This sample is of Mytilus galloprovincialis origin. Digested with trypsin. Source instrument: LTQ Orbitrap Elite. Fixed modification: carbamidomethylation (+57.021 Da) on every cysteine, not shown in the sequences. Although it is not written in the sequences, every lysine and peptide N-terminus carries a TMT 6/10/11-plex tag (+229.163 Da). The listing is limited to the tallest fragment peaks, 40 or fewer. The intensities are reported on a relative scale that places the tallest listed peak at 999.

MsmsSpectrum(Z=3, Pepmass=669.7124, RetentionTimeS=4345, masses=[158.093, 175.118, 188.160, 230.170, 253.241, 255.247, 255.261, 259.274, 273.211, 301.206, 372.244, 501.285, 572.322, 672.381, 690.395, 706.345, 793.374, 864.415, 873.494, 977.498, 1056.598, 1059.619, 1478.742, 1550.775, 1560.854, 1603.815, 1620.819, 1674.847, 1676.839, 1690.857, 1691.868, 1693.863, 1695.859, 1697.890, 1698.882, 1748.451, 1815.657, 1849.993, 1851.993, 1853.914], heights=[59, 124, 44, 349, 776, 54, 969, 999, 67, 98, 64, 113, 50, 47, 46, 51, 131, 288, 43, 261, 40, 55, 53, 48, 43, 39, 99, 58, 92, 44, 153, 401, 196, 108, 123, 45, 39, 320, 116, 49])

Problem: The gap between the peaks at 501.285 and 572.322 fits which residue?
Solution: Peak-to-peak difference 71.037; matches alanine (A), residue mass 71.037.

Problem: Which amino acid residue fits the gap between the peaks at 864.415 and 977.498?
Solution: Peak-to-peak difference 113.083; matches leucine or isoleucine (L/I), residue mass 113.084.

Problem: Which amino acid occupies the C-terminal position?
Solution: Arginine, symbol R.

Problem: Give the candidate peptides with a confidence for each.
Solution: AAEATKLASTSASNAR
Reliability: confident, 99%
Alternatives: nothing close

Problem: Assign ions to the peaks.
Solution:
175.118  y1
706.345  y7
793.374  y8
864.415  y9
977.498  y10
301.206  b1
372.244  b2
501.285  b3
572.322  b4
158.093  y1-NH3
273.211  a1
230.170  whole tag

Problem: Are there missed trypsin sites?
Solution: The missed-cleavage count is 1, with no cut after K6.

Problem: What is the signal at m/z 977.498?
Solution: The ion y10 gives the peak at m/z 977.498; it corresponds to the last 10 residues (LASTSASNAR), charge 1+.

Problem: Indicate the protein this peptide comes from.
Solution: Drebrin-like protein (MGAL_10B017490, A0A8B6H197), residues 278 to 293.